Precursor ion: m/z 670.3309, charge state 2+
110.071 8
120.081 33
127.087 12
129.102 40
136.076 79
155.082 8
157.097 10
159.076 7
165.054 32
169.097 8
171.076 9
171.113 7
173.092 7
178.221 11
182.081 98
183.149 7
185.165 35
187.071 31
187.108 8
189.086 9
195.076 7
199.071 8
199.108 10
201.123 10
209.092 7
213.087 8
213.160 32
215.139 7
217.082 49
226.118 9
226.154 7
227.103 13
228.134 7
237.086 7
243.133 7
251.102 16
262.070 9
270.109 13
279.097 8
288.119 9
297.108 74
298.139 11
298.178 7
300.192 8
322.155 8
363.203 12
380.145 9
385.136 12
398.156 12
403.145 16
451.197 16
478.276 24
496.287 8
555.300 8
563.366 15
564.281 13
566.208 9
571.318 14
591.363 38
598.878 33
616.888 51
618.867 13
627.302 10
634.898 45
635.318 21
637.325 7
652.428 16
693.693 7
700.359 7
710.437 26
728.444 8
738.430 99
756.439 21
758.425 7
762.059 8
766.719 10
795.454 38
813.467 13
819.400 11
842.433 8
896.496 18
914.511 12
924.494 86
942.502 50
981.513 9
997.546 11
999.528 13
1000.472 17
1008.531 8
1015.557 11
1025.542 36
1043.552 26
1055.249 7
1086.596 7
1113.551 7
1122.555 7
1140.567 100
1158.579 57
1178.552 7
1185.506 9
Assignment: EPIRLFGETDY
Estimated confidence: almost certain, 99%
Modified residues: none
Molecular formula: C61H90N14O20
Precursor error: +1.2 ppm
Cleavages seen: 8 of 10
Source protein: Pre-mRNA-splicing factor 18 (PRPF18, Q99633)
Protein's organism: Homo sapiens
Observed mass: 1338.647 Da
Residues the ladder does not order: E1-P2, L5-F6
Ions assigned: 120.081 (F immonium); 136.076 (Y immonium); 159.076 (int. GE-CO); 182.081 (y1); 187.071 (int. GE); 189.086 (int. TD-CO); 199.071 (int. TD-H2O); 199.108 (a2); 209.092 (b2-H2O); 217.082 (int. TD); 227.103 (b2); 270.109 (int. GET-H2O); 279.097 (y2-H2O); 288.119 (int. GET); 297.108 (y2); 380.145 (y3-H2O); 398.156 (y3); 403.145 (int. GETD); 478.276 (b4-H2O); 496.287 (b4); 566.208 (y5-H2O); 591.363 (b5-H2O); 728.444 (a6); 738.430 (b6-H2O); 756.439 (b6); 795.454 (b7-H2O); 813.467 (b7); 914.511 (a8); 924.494 (b8-H2O); 942.502 (b8); 1000.472 (y8); 1015.557 (a9); 1025.542 (b9-H2O); 1043.552 (b9); 1113.551 (y9); 1140.567 (b10-H2O); 1158.579 (b10)

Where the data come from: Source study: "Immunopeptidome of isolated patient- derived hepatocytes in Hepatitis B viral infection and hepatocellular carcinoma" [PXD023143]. The sample derives from Homo sapiens. Experimental condition: extract: HLA-I bound peptides (immunoprecipitation). Was there a digestion step? No, the peptides were measured without protease treatment. Run on Orbitrap Fusion Lumos, fragmented with HCD.